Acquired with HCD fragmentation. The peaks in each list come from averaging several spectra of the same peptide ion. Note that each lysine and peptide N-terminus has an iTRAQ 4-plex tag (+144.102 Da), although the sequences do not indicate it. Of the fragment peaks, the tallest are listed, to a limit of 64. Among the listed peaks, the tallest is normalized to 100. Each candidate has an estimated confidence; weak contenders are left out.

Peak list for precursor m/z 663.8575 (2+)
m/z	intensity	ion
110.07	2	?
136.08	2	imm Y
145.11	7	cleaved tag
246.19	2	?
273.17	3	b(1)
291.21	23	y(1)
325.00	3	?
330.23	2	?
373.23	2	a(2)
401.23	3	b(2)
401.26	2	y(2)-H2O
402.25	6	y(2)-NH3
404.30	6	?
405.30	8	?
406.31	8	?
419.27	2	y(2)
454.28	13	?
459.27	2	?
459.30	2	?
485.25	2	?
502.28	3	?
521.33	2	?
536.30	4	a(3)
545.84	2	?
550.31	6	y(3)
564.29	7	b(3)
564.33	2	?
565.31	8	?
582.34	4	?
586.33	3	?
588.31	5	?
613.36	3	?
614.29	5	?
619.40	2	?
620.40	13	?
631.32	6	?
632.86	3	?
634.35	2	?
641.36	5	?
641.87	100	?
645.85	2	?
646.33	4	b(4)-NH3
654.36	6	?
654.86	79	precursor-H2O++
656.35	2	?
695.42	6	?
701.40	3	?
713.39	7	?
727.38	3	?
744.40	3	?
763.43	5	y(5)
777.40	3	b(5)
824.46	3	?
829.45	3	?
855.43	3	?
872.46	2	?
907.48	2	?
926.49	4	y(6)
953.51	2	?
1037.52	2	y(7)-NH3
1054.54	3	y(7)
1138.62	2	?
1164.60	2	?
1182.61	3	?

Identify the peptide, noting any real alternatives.
QQYVNMQK
Match probability: 0.99

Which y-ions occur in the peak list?
y1, y2, y3, y5, y6 and y7.

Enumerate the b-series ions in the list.
b1, b2, b3 and b5.

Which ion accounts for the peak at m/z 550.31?
Identity of m/z 550.31: y(3) - the last 3 residues (MQK), charge 1+.